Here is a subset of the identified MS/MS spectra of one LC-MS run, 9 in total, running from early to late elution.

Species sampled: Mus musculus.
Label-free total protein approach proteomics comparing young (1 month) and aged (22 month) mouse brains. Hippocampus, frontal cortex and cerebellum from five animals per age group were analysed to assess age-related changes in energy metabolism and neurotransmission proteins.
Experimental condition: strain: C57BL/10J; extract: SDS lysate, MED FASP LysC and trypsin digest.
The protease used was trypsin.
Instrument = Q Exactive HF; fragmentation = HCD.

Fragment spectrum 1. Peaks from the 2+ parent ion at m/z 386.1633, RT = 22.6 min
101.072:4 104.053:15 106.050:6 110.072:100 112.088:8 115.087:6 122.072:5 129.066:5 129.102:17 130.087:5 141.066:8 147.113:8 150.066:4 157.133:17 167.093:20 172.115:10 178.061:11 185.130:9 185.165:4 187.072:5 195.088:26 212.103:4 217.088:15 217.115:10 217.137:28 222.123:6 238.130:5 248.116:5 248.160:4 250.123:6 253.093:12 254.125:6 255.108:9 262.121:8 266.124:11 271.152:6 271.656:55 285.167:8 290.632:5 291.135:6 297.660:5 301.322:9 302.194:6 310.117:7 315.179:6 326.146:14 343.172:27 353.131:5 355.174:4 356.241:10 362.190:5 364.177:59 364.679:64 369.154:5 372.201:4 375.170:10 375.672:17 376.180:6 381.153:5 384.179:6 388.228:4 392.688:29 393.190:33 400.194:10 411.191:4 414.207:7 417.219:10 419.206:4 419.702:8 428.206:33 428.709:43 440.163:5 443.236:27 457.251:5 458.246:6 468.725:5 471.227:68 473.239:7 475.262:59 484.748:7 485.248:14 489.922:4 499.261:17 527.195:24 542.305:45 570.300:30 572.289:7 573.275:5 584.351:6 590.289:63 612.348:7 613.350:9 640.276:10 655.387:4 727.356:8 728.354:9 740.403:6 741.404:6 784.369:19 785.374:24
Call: MLSSCCK, 0.90
Formula: C29H54N8O10S3
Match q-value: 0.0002
Protein's organism: Mus musculus
Peak labels:
104.053: imm M
129.102: y1-H2O
130.087: y1-NH3
147.113: y1
217.137: a2
250.123: y2
353.131: y3
440.163: y4
527.195: y5
640.276: y6

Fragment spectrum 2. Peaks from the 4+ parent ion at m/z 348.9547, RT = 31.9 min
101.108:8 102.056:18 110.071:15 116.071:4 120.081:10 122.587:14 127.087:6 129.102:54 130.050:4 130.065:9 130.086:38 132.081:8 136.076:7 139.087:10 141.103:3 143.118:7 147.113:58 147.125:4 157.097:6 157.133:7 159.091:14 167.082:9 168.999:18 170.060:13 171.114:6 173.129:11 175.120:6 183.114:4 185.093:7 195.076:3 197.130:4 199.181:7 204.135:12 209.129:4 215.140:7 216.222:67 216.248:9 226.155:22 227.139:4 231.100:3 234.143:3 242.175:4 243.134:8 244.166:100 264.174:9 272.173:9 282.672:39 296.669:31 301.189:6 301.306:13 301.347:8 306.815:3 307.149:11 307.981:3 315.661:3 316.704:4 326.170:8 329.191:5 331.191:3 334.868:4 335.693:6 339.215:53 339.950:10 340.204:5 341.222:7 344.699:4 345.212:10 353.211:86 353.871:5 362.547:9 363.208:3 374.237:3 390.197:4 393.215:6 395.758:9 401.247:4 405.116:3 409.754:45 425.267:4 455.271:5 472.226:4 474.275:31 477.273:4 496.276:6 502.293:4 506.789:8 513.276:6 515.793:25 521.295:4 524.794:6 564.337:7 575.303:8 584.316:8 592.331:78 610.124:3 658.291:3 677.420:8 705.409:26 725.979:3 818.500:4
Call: ALRNHLLETTPK, 0.99
Formula: C61H105N19O18
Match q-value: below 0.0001
Protein's organism: Mus musculus
Peak labels:
101.108: imm K
102.056: imm E
110.071: imm H
122.587: y2^2
129.102: y1-H2O
130.086: y1-NH3
147.113: y1
157.133: a2
215.140: internal LE-CO
226.155: y2-H2O
227.139: y2-NH3
231.100: internal ET
243.134: internal LE
244.166: y2
296.669: b5^2
335.693: y6-H2O^2
344.699: y6^2
345.212: y3
353.211: b6^2
409.754: b7^2
455.271: b4
474.275: b8^2
515.793: b9-H2O^2
521.295: internal LRNH
524.794: b9^2
564.337: a5
575.303: y5
592.331: b5
677.420: a6
705.409: b6
818.500: b7

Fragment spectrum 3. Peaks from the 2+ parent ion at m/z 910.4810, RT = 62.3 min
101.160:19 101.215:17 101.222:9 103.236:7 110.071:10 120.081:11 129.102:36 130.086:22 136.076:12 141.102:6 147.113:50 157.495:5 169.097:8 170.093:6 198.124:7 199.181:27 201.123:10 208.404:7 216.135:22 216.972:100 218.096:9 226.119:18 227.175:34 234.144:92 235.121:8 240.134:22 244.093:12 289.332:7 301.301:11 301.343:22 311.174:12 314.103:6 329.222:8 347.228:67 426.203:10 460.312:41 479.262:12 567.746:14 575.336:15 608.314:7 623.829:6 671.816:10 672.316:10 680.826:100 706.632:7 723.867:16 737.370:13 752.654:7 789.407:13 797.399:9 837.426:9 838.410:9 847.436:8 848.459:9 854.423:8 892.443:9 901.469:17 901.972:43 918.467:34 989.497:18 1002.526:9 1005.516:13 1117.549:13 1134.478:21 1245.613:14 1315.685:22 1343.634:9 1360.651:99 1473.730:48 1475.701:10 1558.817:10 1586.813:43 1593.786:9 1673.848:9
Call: ILFSNREEQQDILSK, 0.99
Formula: C79H130N22O27
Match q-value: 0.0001
Protein's organism: Mus musculus
Peak labels:
120.081: imm F
129.102: y1-H2O
130.086: y1-NH3
147.113: y1
199.181: a2
201.123: internal LS
216.135: y2-H2O
227.175: b2
234.144: y2
244.093: internal QD
329.222: y3-H2O
347.228: y3
460.312: y4
575.336: y5
671.816: b11-H2O^2
672.316: b11-NH3^2
680.826: b11^2
723.867: y12^2
737.370: b12^2
797.399: y13^2
837.426: b14^2
901.469: precursor-H2O^2
901.972: precursor-NH3^2
989.497: b8
1117.549: b9
1245.613: b10
1343.634: b11-NH3
1360.651: b11
1473.730: b12
1558.817: a13
1586.813: b13
1593.786: y13
1673.848: b14
Probable co-eluting peptide: APAPAAPAAAEPQAEAPAAAASSEQSVAVK, 3+, precursor 910.46. Ions: b2 169.097, b3 240.134, b6 479.262, b11 918.467, y10 1005.516, y14 1315.685

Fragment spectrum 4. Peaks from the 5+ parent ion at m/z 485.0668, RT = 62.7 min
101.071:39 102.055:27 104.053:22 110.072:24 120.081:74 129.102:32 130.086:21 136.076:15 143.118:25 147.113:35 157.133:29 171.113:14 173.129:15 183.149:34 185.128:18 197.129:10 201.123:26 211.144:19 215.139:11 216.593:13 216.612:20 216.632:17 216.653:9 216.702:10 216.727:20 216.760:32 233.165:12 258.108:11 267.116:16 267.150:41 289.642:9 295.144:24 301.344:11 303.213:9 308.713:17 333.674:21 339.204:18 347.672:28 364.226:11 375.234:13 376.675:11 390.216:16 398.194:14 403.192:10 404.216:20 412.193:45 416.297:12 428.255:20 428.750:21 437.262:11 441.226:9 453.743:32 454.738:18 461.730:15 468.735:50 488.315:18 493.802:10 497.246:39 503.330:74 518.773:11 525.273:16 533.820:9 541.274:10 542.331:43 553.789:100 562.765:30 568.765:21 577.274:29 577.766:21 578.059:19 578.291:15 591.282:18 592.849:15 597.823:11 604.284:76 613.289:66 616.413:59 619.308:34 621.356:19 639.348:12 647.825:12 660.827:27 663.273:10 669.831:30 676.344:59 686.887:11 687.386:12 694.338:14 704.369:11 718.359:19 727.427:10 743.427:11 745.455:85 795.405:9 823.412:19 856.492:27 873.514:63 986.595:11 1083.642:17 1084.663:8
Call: IAQGRSGHELGMTPLQELSLRK, 0.99
Formula: C103H177N33O32S
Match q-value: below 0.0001
Protein's organism: Mus musculus
Peak labels:
101.071: imm Q
102.055: imm E
104.053: imm M
110.072: imm H
129.102: y1-H2O
130.086: y1-NH3
143.118: internal LG-CO
147.113: y1
157.133: a2
171.113: internal LG
173.129: internal LS-CO
183.149: internal PL-CO
185.128: b2
201.123: internal LS
211.144: internal PL
258.108: internal QE
303.213: y2
308.713: y5^2
339.204: internal PLQ
364.226: y6-H2O^2
404.216: b8^2
416.297: y3
428.255: y7-H2O^2
428.750: y7-NH3^2
437.262: y7^2
468.735: b9^2
493.802: y8^2
503.330: y4
525.273: b10^2
533.820: y9-NH3^2
542.331: y9^2
553.789: b11^2
592.849: y10^2
616.413: y5
619.308: b12^2
660.827: b13-H2O^2
669.831: b13^2
686.887: y12^2
687.386: y12^2 M+1
718.359: b14^2
743.427: y13^2
745.455: y6
856.492: y7-NH3
873.514: y7
986.595: y8
1083.642: y9

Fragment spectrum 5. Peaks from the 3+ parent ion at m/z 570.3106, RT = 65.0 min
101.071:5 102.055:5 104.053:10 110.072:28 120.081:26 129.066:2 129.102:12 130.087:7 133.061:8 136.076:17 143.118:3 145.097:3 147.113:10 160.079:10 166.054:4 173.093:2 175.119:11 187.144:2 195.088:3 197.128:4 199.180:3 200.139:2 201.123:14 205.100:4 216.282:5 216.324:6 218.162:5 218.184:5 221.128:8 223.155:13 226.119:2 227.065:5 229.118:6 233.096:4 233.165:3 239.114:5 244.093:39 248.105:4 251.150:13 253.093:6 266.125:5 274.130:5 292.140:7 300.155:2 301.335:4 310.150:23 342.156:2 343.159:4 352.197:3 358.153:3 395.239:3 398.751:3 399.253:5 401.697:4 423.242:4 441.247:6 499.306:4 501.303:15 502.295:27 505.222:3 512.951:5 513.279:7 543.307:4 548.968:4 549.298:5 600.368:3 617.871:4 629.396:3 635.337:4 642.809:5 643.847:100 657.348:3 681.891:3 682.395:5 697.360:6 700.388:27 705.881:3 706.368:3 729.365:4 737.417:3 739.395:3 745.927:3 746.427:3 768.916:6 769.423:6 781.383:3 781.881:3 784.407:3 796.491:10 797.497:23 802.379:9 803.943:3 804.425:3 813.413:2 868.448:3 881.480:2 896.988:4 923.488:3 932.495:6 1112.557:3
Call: ATHLPADSMRIVLER, 0.90
Formula: C73H125N23O22S
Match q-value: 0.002
Protein's organism: Mus musculus
Peak labels:
102.055: imm E
104.053: imm M
110.072: imm H
145.097: a2
173.093: b2
175.119: y1
292.140: b3-H2O
310.150: b3
352.197: internal THL
395.239: a4
423.242: b4
502.295: y8^2
512.951: y13^3
629.396: y5
635.337: y11-NH3^2
643.847: y11^2
700.388: y12^2
768.916: y13^2
769.423: y13^2 M+1
Probable co-eluting peptide: DQVPVVPGSLK, 2+, precursor 569.83. Ions: y1 147.113, b2 244.093, b3 343.159, y5 501.303, y6 600.368, y8 796.491

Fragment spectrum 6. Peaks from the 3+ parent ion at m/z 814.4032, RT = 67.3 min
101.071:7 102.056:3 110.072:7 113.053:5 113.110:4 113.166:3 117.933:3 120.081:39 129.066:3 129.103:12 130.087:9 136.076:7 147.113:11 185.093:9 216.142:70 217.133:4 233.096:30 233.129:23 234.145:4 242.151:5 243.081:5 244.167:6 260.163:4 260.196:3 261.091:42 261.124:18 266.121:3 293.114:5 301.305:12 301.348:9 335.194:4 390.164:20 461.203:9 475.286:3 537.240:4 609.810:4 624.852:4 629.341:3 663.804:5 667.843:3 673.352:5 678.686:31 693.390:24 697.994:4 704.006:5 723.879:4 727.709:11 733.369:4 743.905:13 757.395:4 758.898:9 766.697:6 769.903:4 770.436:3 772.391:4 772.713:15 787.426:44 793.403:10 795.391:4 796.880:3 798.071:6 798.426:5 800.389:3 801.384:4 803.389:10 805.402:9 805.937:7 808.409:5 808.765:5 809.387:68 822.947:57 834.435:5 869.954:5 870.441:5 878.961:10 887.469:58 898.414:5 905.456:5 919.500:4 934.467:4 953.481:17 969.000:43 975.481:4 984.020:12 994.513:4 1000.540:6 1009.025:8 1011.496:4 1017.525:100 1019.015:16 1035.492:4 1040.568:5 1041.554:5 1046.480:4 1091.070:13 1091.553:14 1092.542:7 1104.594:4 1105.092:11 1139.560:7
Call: EMFPYEASTPTGISASCRRPIK, 0.90
Formula: C106H169N29O33S2
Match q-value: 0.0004
Protein's organism: Mus musculus
Peak labels:
102.056: a1
120.081: imm F
129.103: y1-H2O
130.087: y1-NH3
136.076: imm Y
147.113: y1
233.096: a2
233.129: internal PY-CO
243.081: b2-H2O
260.196: y2
261.091: b2
261.124: internal PY
293.114: internal YE
390.164: internal PYE
461.203: internal PYEA
678.686: y19^3
693.390: y13^2
727.709: y20^3
743.905: y14^2
787.426: y15^2
808.409: precursor-H2O^3
822.947: y16^2
878.961: y17-NH3^2
887.469: y17^2
969.000: y18^2
1000.540: y9-NH3
1009.025: y19-NH3^2
1017.525: y19^2
1091.070: y20^2

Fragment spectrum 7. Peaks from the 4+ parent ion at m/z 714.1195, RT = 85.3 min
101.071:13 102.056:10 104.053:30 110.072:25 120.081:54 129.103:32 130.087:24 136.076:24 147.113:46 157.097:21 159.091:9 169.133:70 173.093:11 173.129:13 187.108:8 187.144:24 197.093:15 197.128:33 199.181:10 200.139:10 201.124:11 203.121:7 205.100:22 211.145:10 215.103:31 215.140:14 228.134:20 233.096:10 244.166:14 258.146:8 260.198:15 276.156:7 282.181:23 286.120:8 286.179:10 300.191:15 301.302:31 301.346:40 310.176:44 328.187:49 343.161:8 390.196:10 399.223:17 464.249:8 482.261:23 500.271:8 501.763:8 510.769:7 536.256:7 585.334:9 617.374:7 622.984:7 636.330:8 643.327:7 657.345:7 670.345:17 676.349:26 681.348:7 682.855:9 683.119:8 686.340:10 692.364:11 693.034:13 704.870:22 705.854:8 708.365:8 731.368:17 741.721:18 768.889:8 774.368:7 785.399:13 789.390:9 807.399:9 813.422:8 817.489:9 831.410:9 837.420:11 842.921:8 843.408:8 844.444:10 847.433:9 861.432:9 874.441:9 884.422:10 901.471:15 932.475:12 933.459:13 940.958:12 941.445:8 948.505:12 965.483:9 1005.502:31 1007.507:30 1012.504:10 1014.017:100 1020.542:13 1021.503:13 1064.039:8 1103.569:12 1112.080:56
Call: (ac)-ATIATMPVPETRANHTIYINNLNEK, 0.99
Formula: C124H201N35O40S
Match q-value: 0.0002
Protein's organism: Mus musculus
Peak labels:
102.056: imm E
104.053: imm M
110.072: imm H
129.103: y1-H2O
130.087: y1-NH3
136.076: imm Y
147.113: y1
169.133: internal PV-CO
173.093: internal AT
187.108: a2
187.144: internal TI-CO
197.093: b2-H2O
197.128: internal PV
200.139: internal IN-CO
205.100: internal TM-CO
215.103: b2
215.140: internal TI
228.134: internal IN
233.096: internal TM
258.146: y2-H2O
276.156: y2
300.191: a3
310.176: b3-H2O
328.187: b3
390.196: y3
399.223: b4
482.261: b5-H2O
500.271: b5
676.349: y17^3
682.855: b13-NH3^2
708.365: b19^3
731.368: y6
741.721: y19^3
785.399: y20^3
844.444: y7
965.483: y16^2
1005.502: b18^2
1007.507: y8
1014.017: y17^2
1103.569: y9-NH3
1112.080: y19^2

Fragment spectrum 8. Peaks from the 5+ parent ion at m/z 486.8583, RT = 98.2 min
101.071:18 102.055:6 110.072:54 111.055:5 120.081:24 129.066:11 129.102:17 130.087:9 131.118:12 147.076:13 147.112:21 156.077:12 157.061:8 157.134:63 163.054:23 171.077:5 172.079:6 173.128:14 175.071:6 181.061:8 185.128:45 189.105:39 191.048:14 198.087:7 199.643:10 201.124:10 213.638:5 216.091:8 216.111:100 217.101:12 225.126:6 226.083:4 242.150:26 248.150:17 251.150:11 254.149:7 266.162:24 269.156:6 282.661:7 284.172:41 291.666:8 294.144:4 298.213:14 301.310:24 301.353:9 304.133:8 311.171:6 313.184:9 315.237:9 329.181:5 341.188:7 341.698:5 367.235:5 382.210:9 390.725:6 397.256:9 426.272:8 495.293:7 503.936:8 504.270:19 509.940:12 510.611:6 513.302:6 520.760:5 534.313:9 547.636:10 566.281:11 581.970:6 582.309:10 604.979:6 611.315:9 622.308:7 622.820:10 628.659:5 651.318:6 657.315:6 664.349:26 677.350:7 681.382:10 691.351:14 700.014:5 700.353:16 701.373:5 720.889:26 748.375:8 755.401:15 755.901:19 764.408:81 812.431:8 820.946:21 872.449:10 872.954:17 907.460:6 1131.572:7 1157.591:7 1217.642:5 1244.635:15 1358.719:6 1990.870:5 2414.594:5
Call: LALQSSSCLSLFRDEVFHIHK, 0.99
Formula: C109H172N30O31S
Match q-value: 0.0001
Protein's organism: Mus musculus
Peak labels:
101.071: imm Q
102.055: imm E
110.072: imm H
120.081: imm F
129.102: y1-H2O
130.087: y1-NH3
147.076: internal SS-CO
147.112: y1
157.061: internal SS-H2O
157.134: a2
163.054: internal SC-CO
173.128: internal LS-CO
175.071: internal SS
185.128: b2
189.105: internal CL-CO
191.048: internal SC
201.124: internal LS
217.101: internal CL
242.150: internal LQ
251.150: internal HI
266.162: y2-H2O
284.172: y2
298.213: b3
304.133: internal SCL
311.171: internal LQS-H2O
313.184: internal ALQ
329.181: internal LQS
382.210: y6-NH3^2
390.725: y6^2
397.256: y3
426.272: b4
495.293: b5-H2O
509.940: y12^3
513.302: b5
534.313: y4
547.636: y13^3
581.970: y14^3
582.309: y9-NH3^2
664.349: y10^2
681.382: y5
720.889: y11^2
755.401: y12-H2O^2
755.901: y12-NH3^2
764.408: y12^2
812.431: y13-NH3^2
820.946: y13^2
872.449: y14^2
872.954: y14^2 M+1
907.460: y15-NH3^2

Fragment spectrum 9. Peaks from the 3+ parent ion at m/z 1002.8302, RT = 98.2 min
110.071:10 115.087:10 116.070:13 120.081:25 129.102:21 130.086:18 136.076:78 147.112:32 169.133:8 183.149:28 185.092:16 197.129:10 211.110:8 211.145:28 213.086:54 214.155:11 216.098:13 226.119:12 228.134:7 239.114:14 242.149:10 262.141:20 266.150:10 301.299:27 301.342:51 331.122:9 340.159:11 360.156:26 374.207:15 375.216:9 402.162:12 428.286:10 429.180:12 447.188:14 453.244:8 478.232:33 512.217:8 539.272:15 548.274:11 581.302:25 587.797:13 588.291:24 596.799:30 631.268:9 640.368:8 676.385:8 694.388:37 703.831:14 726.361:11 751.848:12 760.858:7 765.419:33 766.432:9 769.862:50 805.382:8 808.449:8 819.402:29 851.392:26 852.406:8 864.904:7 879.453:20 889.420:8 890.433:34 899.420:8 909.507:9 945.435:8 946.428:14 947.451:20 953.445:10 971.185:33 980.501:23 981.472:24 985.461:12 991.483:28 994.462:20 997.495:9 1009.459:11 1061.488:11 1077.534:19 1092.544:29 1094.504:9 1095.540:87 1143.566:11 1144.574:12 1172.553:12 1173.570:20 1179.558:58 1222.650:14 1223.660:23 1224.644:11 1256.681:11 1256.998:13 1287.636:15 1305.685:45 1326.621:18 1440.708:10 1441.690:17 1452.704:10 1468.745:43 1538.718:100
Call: THTLQLANTDPLYPDFSTTANNICIDK, 0.90
Formula: C131H204N34O45S
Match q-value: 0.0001
Protein's organism: Mus musculus
Peak labels:
110.071: imm H
120.081: imm F
129.102: y1-H2O
130.086: y1-NH3
136.076: imm Y
147.112: y1
183.149: internal PL-CO
185.092: internal DP-CO
211.145: internal PL
213.086: internal DP
216.098: internal NT
228.134: internal NI
239.114: b2
262.141: y2
331.122: internal NTD
340.159: b3
360.156: internal PDF
374.207: b7-H2O^2
402.162: internal ANTD
447.188: internal PDFS
453.244: b4
478.232: y4
539.272: b10-H2O^2
548.274: b10^2
581.302: b5
587.797: b11-H2O^2
588.291: b11-NH3^2
596.799: b11^2
676.385: b6-H2O
694.388: b6
726.361: b13-NH3^2
760.858: y14-H2O^2
765.419: b7
769.862: y14^2
819.402: y7
851.392: y15^2
879.453: b8
890.433: y8
899.420: y16-NH3^2
947.451: y17-H2O^2
980.501: b9
991.483: y9
1077.534: b10-H2O
1092.544: y10
1095.540: b10
1179.558: y11
1305.685: b12
1326.621: y12
1468.745: b13
1538.718: y14
Probable co-eluting peptide: QILEAVAYLHENGIVHRDLKPENLLYATPAPDAPLK, 4+, precursor 1003.04. Ions: b2 242.149, y4 428.286, y6 640.368, y9 909.507, y12 1256.681